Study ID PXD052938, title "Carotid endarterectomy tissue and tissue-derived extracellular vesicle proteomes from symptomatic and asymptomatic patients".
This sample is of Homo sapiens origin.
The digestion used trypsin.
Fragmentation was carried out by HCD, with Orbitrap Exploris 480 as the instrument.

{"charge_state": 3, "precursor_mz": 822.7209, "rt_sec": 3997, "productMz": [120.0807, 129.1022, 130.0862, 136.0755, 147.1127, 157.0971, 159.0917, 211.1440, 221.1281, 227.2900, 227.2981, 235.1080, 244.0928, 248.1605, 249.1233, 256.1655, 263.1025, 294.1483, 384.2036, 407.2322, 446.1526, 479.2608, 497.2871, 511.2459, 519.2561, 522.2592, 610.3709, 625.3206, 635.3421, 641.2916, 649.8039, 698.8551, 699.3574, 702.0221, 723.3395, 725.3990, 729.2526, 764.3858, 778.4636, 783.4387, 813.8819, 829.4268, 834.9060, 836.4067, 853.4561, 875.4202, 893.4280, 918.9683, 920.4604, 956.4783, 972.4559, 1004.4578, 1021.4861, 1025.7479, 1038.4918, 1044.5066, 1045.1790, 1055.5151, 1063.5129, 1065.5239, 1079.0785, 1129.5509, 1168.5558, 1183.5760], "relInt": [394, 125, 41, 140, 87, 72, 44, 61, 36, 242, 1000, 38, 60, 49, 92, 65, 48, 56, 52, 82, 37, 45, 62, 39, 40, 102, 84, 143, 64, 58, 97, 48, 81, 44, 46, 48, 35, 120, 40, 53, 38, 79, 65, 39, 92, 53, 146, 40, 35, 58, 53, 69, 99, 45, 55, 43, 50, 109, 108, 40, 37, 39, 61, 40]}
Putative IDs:
1. FVHLLDQSDQDFQEELDLM(+15.99)K (near certain, 99%)
Modified residues: oxidation on M19
Monoisotopic mass: 2465.1421 Da
Error: -0.5 ppm
Intensity explained: 45%
From protein: Ras GTPase-activating-like protein IQGAP1 (IQGAP1, P46940)
Neutral mass: 2465.141 Da
Peak assignments:
147.1127: y(1)+
294.1483: y(2)+
407.2322: y(3)+
522.2592: y(4)+
635.3421: y(5)+
764.3858: y(6)+
893.4280: y(7)+
1021.4861: y(8)+
511.2459: y(8)++
1168.5558: y(9)+
384.2036: b(3)+
497.2871: b(4)+
610.3709: b(5)+
725.3990: b(6)+
853.4561: b(7)+
1055.5151: b(9)+
1183.5760: b(10)+
649.8039: b(11)++
723.3395: b(12)++
129.1022: y(1)-H2O+
130.0862: y(1)-NH3+
829.4268: y(7)-CH4SO+
875.4202: y(7)-H2O+
1004.4578: y(8)-NH3+
1038.4918: b(9)-NH3+
519.2561: b(9)-H2O++
641.2916: b(11)-NH3++
446.1526: int(DQSD)
479.2608: int(HLLD)
120.0807: imm. F